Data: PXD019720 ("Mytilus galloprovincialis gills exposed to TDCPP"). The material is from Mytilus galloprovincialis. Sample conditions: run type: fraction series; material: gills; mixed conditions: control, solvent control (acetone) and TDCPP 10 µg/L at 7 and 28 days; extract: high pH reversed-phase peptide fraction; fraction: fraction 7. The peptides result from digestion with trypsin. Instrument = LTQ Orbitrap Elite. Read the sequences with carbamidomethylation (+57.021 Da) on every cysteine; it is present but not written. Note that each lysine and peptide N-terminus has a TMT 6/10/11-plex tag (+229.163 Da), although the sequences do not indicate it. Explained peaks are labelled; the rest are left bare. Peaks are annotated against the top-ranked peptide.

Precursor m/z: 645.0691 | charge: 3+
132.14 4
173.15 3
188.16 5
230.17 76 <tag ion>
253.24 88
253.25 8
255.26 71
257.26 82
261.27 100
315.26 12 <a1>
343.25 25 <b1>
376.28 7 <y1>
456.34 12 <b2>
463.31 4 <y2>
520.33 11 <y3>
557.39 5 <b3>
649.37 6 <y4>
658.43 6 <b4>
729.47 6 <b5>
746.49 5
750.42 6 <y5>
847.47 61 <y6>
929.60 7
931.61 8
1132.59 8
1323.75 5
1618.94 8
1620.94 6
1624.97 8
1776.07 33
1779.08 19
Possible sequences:
- LITTAKPTEGSK | 99%
Modified residues: only the fixed ones; Error: -0.5 ppm; Intensity explained: 34%; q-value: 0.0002; Taxon: Mytilus galloprovincialis; Observed mass: 1932.185 Da